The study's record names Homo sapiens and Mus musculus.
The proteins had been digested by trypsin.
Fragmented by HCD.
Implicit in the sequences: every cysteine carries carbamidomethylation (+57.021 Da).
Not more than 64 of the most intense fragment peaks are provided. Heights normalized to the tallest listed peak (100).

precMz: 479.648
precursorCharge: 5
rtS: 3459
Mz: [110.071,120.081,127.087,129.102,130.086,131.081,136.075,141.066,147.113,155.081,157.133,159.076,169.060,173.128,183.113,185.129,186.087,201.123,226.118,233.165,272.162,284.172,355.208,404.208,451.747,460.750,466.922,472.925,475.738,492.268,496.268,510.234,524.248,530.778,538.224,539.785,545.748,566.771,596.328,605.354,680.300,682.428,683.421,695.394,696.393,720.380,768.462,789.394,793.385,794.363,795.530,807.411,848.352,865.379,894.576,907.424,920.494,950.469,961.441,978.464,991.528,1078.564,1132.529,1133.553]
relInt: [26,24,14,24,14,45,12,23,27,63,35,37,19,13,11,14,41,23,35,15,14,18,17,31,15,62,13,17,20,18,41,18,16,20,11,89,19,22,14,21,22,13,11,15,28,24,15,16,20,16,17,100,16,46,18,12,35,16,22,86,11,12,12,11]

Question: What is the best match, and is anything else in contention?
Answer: ANAAGHLDDLPGALSALSDLHAHK (very strong, 99%)

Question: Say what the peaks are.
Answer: 110.071 is imm H | 127.087 is internal-PG-CO | 129.102 is y1-H2O | 130.086 is y1-NH3 | 131.081 is internal-SA-CO | 141.066 is internal-SA-H2O | 147.113 is y1 | 155.081 is internal-PG | 157.133 is internal-AL-CO | 159.076 is internal-SA | 169.060 is b2-NH3 | 173.128 is internal-LS-CO | 183.113 is internal-LS-H2O | 185.129 is internal-AL | 186.087 is b2 | 201.123 is internal-LS | 226.118 is internal-PGA | 272.162 is internal-ALS | 284.172 is y2 | 355.208 is y3 | 404.208 is y7++ | 451.747 is y8-H2O++ | 460.750 is y8++ | 472.925 is y14+++ | 492.268 is y4 | 496.268 is y9++ | 530.778 is y10-H2O++ | 539.785 is y10++ | 566.771 is b12++ | 596.328 is y11++ | 605.354 is y5 | 720.380 is y6 | 789.394 is y7-H2O | 807.411 is y7 | 848.352 is b9-NH3 | 865.379 is b9 | 920.494 is y8 | 950.469 is a10 | 961.441 is b10-NH3 | 978.464 is b10 | 991.528 is y9 | 1078.564 is y10 | 1132.529 is b12